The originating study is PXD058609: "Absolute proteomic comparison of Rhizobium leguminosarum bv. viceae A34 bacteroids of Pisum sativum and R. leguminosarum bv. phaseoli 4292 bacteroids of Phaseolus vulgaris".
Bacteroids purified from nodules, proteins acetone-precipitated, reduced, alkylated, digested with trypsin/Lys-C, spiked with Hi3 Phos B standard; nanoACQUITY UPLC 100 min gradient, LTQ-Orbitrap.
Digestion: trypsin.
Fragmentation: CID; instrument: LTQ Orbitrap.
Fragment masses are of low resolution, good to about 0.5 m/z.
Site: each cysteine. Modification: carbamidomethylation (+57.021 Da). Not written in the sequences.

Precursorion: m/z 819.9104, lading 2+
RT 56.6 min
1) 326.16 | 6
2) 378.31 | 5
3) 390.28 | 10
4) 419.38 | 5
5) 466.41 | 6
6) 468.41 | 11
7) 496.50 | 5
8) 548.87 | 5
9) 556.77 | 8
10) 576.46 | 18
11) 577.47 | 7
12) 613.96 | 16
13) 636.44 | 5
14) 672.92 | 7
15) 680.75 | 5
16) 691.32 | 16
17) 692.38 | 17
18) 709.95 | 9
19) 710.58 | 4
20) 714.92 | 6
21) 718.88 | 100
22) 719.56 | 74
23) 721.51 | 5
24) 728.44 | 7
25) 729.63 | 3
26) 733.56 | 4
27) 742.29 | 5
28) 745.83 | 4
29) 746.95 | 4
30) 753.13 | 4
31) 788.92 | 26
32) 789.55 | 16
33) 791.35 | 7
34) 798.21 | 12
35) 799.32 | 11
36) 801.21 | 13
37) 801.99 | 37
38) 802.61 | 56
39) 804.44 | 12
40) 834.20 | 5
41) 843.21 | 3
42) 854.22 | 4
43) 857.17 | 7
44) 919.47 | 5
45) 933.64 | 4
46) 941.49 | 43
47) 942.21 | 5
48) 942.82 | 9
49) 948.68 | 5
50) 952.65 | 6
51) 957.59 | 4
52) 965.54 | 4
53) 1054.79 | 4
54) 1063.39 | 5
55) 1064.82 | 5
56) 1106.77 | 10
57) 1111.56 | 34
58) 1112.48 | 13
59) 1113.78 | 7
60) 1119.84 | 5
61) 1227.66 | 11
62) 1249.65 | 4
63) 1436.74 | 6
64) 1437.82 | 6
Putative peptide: TTPIDGIHLDADNTR
Conf.: 99%
Mods: none | Theoretical neutral mass: 1637.8009 Da | Precursor mass error: +3.3 ppm | Matched intensity: 38% | Bond coverage: 8 of 14 | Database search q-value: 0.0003 | Protein's organism: Rhizobium leguminosarum | Precursor neutral mass: 1637.806 Da
Peak assignments: 390.28 y(3) | 556.77 y(10)^2 | 576.46 y(5) | 577.47 y(5)+i | 613.96 y(11)^2 | 691.32 y(6) | 709.95 y(13)-18^2 | 718.88 y(13)^2 | 804.44 y(7) | 941.49 y(8) | 948.68 b(9) | 1111.56 y(10) | 1112.48 y(10)+i | 1249.65 b(12)